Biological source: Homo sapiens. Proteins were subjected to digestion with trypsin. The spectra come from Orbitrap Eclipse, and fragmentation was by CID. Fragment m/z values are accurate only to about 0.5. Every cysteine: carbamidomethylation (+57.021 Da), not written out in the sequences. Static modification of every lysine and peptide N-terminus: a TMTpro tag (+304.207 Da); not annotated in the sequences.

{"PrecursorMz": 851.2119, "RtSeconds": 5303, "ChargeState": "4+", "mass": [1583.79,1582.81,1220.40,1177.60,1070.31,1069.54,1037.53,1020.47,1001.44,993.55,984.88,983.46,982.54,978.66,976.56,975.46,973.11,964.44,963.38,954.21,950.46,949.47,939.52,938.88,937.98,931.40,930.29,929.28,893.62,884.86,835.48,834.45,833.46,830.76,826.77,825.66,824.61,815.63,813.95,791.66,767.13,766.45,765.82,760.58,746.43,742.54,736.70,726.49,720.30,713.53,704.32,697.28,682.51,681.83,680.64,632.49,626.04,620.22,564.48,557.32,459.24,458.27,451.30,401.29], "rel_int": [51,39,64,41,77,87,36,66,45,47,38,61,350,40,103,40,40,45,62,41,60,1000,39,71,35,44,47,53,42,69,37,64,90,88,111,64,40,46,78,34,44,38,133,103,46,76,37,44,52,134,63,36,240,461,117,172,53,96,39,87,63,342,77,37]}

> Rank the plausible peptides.
KDGLGLAVPAPTFYVSDVENYVGPER (0.99)

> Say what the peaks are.
- y3, 401.29
- y4, 458.27
- y5, 557.32
- y6, 720.30
- y8, 963.38
- y10, 1177.60
- b7++, 632.49
- b8++, 681.83
- b10++, 765.82
- b15++, 1069.54
- b18++, 1220.40
- a2, 824.61
- y4 M+1, 459.24
- y8 M+1, 964.44

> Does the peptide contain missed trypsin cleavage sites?
1 (after K1).

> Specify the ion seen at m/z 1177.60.
The peak at m/z 1177.60 is the ion y10, which here means the last 10 residues (DVENYVGPER), charge 1+.

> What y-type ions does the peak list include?
y3, y4, y5, y6, y8 and y10.